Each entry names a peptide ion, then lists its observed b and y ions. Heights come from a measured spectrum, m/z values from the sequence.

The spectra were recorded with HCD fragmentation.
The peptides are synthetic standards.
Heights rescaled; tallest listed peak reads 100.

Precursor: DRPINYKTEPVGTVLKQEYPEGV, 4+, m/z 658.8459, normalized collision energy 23
118.086; 19 "y1+" / 175.108; 57 "y2+" / 272.135; 4 "b2+" /
304.150; 2 "y3+" / 401.203; 79 "y4+" / 482.272; 4 "b4+" /
559.285; 16 "b9++" / 564.266; 19 "y5+" / 596.315; 5 "b5+" /
607.812; 4 "b10++" / 625.335; 3 "y17+++" / 657.346; 16 "b11++" /
685.857; 9 "b12++" / 690.372; 43 "b18+++" / 736.381; 19 "b13++" /
744.727; 100 "b19+++" / 759.378; 8 "b6+" / 777.078; 5 "b20+++" /
785.915; 22 "b14++" / 820.092; 64 "b21+++" / 822.928; 14 "y15++" /
839.099; 30 "b22+++" / 842.457; 34 "b15++" / 873.451; 5 "y16++" /
906.504; 4 "b16++" / 949.463; 6 "y8+" / 1062.547; 5 "y9+" /
1116.587; 5 "b19++" / 1117.564; 4 "b9+"

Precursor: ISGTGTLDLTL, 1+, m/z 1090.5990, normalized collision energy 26
233.150; 3 "y2+" / 359.193; 3 "b4+" / 416.214; 2 "b5+" /
461.261; 1 "y4+" / 517.262; 22 "b6+" / 574.345; 6 "y5+" /
630.346; 23 "b7+" / 675.392; 4 "y6+" / 732.414; 6 "y7+" /
745.373; 100 "b8+" / 833.461; 5 "y8+" / 858.457; 61 "b9+" /
890.483; 23 "y9+" / 959.504; 41 "b10+" / 977.515; 10 "y10+"

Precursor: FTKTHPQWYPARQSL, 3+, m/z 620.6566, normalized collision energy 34
110.071; 7 "immonium H" / 132.102; 6 "y1+" / 219.134; 2 "y2+" /
249.123; 6 "b2+" / 308.166; 3 "b5++" / 336.195; 11 "y6++" /
420.722; 10 "b7++" / 478.266; 3 "b4+" / 513.761; 4 "b8++" /
574.331; 6 "y5+" / 595.293; 3 "b9++" / 615.325; 15 "b5+" /
623.322; 9 "y10++" / 671.383; 100 "y6+" / 691.852; 5 "y11++" /
742.376; 3 "y12++" / 806.423; 13 "y13++" / 834.447; 28 "y7+" /
840.436; 7 "b7+" / 856.947; 14 "y14++" / 1020.526; 37 "y8+" /
1148.585; 7 "y9+" / 1245.637; 29 "y10+"

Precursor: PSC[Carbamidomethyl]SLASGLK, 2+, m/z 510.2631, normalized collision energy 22
147.113; 19 "y1+" / 185.092; 51 "b2+" / 260.197; 2 "y2+" /
317.218; 2 "y3+" / 345.123; 12 "b3+" / 404.250; 9 "y4+" /
418.221; 15 "y8++" / 432.155; 4 "b4+" / 461.737; 5 "y9++" /
475.287; 30 "y5+" / 545.239; 11 "b5+" / 588.372; 19 "y6+" /
616.276; 5 "b6+" / 675.404; 33 "y7+" / 760.329; 3 "b8+" /
835.434; 87 "y8+" / 873.413; 15 "b9+" / 922.466; 100 "y9+"

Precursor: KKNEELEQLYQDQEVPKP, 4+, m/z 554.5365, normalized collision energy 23
116.071; 17 "y1+" / 129.102; 36 "b2++" / 171.113; 8 "y3++" /
186.124; 4 "b3++" / 244.166; 6 "y2+" / 341.218; 58 "y3+" /
349.198; 5 "y6++" / 406.711; 4 "y7++" / 440.287; 32 "y4+" /
468.577; 10 "b11+++" / 500.259; 27 "b8++" / 506.919; 13 "b12+++" /
556.801; 100 "b9++" / 569.329; 40 "y5+" / 592.620; 12 "b14+++" /
638.333; 50 "b10++" / 672.843; 14 "y11++" / 696.348; 5 "y17+++" /
697.388; 10 "y6+" / 702.362; 34 "b11++" / 742.409; 8 "b6+" /
759.875; 33 "b12++" / 812.415; 25 "y7+" / 823.905; 15 "b13++" /
888.426; 35 "b14++" / 937.960; 10 "b15++" / 940.473; 8 "y8+"

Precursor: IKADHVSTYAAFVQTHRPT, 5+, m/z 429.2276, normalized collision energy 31
120.066; 19 "y1+" / 217.118; 38 "y2+" / 242.186; 13 "b2+" /
255.643; 6 "y4++" / 306.167; 9 "y5++" / 329.179; 12 "y8+++" /
332.692; 12 "b6++" / 370.196; 27 "y6++" / 373.219; 31 "y3+" /
376.208; 18 "b7++" / 419.730; 82 "y7++" / 426.732; 48 "b8++" /
428.250; 8 "b4+" / 493.264; 100 "y8++" / 508.264; 33 "b9++" /
510.278; 47 "y4+" / 528.783; 68 "y9++" / 543.783; 20 "b10++" /
564.301; 13 "y10++" / 565.309; 27 "b5+" / 611.326; 91 "y5+" /
664.378; 11 "b6+" / 739.385; 94 "y6+" / 751.410; 9 "b7+" /
838.453; 25 "y7+" / 852.457; 18 "b8+"

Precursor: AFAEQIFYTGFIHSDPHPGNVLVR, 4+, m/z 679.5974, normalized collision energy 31
175.119; 9 "y1+" / 219.113; 44 "b2+" / 274.187; 1 "y2+" /
290.150; 17 "b3+" / 377.732; 12 "y7++" / 387.271; 3 "y3+" /
419.193; 5 "b4+" / 443.234; 3 "y12+++" / 446.262; 9 "y8++" /
486.340; 1 "y4+" / 494.788; 58 "y9++" / 547.251; 5 "b5+" /
548.958; 1 "y15+++" / 582.641; 2 "y16+++" / 595.817; 2 "y11++" /
600.383; 2 "y5+" / 636.995; 2 "y17+++" / 657.404; 7 "y6+" /
660.335; 4 "b6+" / 664.347; 15 "y12++" / 686.018; 2 "y18+++" /
720.889; 6 "y13++" / 723.713; 1 "y19+++" / 754.457; 100 "y7+" /
794.423; 2 "y14++" / 807.404; 1 "b7+" / 822.934; 11 "y15++" /
873.458; 15 "y16++" / 891.516; 1 "y8+" / 954.989; 12 "y17++" /
988.569; 31 "y9+" / 1028.524; 16 "y18++" / 1085.066; 4 "y19++" /
1103.596; 3 "y10+" / 1128.536; 1 "b10+" / 1149.095; 1 "y20++" /
1190.628; 5 "y11+" / 1327.687; 4 "y12+" / 1440.771; 1 "y13+"